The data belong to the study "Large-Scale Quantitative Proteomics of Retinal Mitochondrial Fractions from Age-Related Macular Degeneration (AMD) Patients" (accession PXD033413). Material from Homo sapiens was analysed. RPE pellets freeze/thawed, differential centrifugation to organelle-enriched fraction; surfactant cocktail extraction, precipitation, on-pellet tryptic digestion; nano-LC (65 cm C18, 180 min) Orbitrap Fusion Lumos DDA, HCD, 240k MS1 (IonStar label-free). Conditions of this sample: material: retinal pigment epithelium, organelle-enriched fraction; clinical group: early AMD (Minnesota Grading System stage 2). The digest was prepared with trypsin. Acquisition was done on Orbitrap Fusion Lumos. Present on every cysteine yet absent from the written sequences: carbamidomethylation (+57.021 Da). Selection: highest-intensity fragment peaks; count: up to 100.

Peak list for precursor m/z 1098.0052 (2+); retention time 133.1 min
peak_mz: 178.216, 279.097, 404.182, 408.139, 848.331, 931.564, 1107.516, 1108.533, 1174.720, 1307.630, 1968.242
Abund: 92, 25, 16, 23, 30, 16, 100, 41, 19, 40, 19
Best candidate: YDEYGFLTVPDYEVEDLK - 60%
Measured neutral mass: 2193.996 Da
Ion assignments:
  1107.516 y9
  1307.630 y11
  279.097 b2
  408.139 b3